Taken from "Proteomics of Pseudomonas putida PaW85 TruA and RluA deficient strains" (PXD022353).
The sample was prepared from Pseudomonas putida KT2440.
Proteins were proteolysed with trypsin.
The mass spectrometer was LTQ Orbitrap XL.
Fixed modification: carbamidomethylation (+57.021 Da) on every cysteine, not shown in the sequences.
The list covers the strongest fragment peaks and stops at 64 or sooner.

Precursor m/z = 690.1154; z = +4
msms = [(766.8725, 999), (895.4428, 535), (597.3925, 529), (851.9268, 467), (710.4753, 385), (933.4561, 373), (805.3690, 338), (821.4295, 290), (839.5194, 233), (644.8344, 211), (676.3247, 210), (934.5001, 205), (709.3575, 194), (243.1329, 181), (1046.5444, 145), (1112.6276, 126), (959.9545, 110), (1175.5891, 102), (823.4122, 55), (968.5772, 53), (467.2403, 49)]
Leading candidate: KLIELLEESGIDELEIKEGEESVR, probability 0.99
Precursor mass error: -0.2 ppm
Matched intensity: 91%
Bond coverage: 14 of 23
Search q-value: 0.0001
Protein match: Biotin carboxyl carrier protein of acetyl-CoA carboxylase (accB, Q88QD5)
Residues: 8-31
Taxon: Pseudomonas putida
Ion assignments: internal-IE at 243.1329; y8++ at 467.2403; b5 at 597.3925; y11++ at 644.8344; y6 at 676.3247; y12++ at 709.3575; b6 at 710.4753; y13++ at 766.8725; y7 at 805.3690; y14++ at 823.4122; b7 at 839.5194; y15++ at 851.9268; y16++ at 895.4428; y8 at 933.4561; y17++ at 959.9545; b8 at 968.5772; y9 at 1046.5444; b10 at 1112.6276; y10 at 1175.5891